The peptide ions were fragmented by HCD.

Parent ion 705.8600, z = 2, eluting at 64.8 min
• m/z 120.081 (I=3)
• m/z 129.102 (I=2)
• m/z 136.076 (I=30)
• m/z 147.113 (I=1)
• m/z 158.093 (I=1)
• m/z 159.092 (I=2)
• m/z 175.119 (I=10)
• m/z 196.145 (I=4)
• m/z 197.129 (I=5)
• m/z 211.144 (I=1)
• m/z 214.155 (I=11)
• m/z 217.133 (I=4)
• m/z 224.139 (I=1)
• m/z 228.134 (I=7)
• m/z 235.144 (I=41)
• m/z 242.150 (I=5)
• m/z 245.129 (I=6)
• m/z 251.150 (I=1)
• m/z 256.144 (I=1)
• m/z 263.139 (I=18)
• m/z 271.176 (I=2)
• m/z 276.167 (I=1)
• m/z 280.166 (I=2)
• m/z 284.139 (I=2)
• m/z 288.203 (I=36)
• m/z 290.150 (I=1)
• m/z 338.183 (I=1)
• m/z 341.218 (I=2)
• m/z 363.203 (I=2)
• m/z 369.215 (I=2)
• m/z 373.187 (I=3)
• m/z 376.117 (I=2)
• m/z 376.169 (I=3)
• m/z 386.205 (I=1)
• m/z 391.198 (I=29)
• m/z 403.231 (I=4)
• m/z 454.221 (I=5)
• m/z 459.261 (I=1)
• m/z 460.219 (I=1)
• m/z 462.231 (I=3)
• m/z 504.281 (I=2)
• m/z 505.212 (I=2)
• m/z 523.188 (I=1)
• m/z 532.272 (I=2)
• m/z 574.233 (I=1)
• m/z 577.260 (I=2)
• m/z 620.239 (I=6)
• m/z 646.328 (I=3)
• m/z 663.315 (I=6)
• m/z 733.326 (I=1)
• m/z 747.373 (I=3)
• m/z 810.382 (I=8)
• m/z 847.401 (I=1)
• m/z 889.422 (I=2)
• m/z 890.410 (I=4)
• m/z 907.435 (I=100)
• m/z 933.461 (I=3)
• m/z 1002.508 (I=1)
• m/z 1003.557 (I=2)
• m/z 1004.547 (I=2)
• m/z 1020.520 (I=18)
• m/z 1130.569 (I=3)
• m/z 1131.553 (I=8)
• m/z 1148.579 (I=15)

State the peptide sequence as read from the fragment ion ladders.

The precursor appears at m/z 705.8600 with charge 2+; its neutral mass is 1409.705 Da.

y series (read from the C-terminus; start 19.018, water plus a proton):
y1 175.119: +156.101 = R
y2 288.203: +113.084 = L/I
y3 403.231: +115.028 = D
y4 532.272: +129.041 = E
y5 663.315: +131.043 = M
y6 810.382: +147.067 = F
y7 907.435: +97.053 = P
y8 1020.520: +113.085 = L/I
y9 1148.579: +128.059 = Q
From the end of the y ladder to the whole peptide (MH+): 262.13 = perhaps V + Y (order unknown)

The b ions, taken from the N-terminus, build up from a proton (1.007):
b2 263.139: +262.132 = perhaps V + Y (order unknown)
b3 391.198: +128.059 = Q
b4 504.281: +113.083 = L/I

The steps fix <gap 262.132>QLPFMEDLR, where a mass stands for residues that they leave open. L = Leu or Ile.

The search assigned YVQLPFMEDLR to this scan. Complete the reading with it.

The gap of 262.132 is YV, calculated 262.132.
Total: 1409.701 Da calculated, 1409.705 Da from the precursor.

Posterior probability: 99%
Fragment matches: 120.081 -> F immonium, 136.076 -> Y immonium, 158.093 -> y1-NH3, 175.119 -> y1, 211.144 -> int LP, 214.155 -> int QL-CO, 228.134 -> int VQ, 235.144 -> a2, 242.150 -> int QL, 245.129 -> b2-H2O, 263.139 -> b2, 271.176 -> y2-NH3, 288.203 -> y2, 341.218 -> int VQL, 363.203 -> a3, 373.187 -> b3-H2O, 376.117 -> int MED, 376.169 -> int PFM, 386.205 -> y3-NH3, 391.198 -> b3, 403.231 -> y3, 454.221 -> y7^2, 504.281 -> b4, 505.212 -> int PFME, 523.188 -> int FMED, 532.272 -> y4, 620.239 -> int PFMED, 663.315 -> y5, 733.326 -> int PFMEDL, 810.382 -> y6, 889.422 -> y7-H2O, 890.410 -> y7-NH3, 907.435 -> y7, 1002.508 -> y8-H2O, 1020.520 -> y8, 1130.569 -> y9-H2O, 1131.553 -> y9-NH3, 1148.579 -> y9